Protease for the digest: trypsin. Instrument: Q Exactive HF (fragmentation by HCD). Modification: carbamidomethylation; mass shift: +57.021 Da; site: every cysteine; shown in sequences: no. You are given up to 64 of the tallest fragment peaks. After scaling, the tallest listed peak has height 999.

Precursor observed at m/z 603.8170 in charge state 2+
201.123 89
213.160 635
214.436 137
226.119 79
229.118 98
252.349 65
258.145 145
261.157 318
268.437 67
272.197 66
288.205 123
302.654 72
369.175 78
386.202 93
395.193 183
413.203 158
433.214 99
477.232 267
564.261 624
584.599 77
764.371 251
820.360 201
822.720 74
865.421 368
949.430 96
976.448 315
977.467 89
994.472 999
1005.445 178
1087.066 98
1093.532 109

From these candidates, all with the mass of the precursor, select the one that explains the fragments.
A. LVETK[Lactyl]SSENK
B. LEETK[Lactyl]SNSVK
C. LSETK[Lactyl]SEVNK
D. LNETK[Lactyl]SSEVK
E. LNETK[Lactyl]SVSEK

Which one? A, LVETK[Lactyl]SSENK. Compare the matched b and y ions: 9 for A, 1 for B, 3 for C, 1 for D and 1 for E.

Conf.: strong
Annotation: int(VE-CO) = 201.123 | b2 = 213.160 | int(VE) = 229.118 | y2 = 261.157 | y7++ = 433.214 | y4 = 477.232 | y5 = 564.261 | y6 = 764.371 | y7 = 865.421 | y8-H2O = 976.448 | y8 = 994.472 | y9 = 1093.532